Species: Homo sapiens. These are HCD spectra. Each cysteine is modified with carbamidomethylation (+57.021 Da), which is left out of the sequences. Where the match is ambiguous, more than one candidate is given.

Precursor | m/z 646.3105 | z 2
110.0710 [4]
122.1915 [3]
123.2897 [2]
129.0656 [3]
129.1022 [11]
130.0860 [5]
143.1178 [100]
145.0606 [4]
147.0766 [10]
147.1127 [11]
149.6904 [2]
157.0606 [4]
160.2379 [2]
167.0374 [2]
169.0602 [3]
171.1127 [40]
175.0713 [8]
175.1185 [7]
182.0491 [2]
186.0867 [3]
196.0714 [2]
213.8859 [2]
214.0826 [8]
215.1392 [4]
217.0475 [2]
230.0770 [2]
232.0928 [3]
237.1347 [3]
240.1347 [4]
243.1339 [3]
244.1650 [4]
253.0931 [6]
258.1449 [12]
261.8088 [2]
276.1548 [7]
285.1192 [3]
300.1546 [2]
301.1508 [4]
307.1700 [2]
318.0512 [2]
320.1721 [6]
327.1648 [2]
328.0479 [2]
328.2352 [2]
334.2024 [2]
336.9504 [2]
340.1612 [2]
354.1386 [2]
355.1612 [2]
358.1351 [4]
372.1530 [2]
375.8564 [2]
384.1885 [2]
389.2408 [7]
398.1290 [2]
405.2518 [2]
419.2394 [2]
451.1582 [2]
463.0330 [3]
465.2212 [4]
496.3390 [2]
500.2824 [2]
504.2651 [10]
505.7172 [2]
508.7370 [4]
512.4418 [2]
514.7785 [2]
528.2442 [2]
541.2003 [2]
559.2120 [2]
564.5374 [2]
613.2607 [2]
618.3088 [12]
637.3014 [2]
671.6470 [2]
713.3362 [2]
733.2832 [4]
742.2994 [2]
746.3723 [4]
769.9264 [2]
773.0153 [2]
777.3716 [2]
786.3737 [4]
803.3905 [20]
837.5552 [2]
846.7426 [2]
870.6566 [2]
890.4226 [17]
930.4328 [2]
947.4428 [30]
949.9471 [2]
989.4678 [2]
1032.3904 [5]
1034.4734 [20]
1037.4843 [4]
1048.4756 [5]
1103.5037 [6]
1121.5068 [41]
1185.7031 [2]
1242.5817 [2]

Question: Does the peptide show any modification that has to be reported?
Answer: No modifications to list.

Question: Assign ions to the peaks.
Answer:
| m/z | ion |
|---|---|
| 129.10 | y1-H2O |
| 130.09 | y1-NH3 |
| 143.12 | a2 |
| 145.06 | internal SG |
| 147.08 | internal SS-CO |
| 147.11 | y1 |
| 157.06 | internal SS-H2O |
| 171.11 | b2 |
| 175.07 | internal SS |
| 186.09 | internal GQ |
| 214.08 | internal SSG-H2O |
| 215.14 | internal LE-CO |
| 230.08 | internal ND |
| 232.09 | internal SSG |
| 240.13 | b3-H2O |
| 243.13 | internal LE |
| 258.14 | b3 |
| 276.15 | y2 |
| 327.16 | b4-H2O |
| 358.14 | internal QND |
| 384.19 | b5-H2O |
| 389.24 | y3 |
| 465.22 | y9-H2O²⁺ |
| 504.27 | y4 |
| 508.74 | y10-H2O²⁺ |
| 528.24 | b7-H2O |
| 618.31 | y5 |
| 637.30 | precursor-H2O²⁺ |
| 746.37 | y6 |
| 803.39 | y7 |
| 890.42 | y8 |
| 947.44 | y9 |
| 1034.47 | y10 |
| 1103.50 | y11-H2O |
| 1121.51 | y11 |

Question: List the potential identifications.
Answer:
1. AVSSGSGQNDLEK - near certain

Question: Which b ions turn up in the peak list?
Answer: b2 and b3.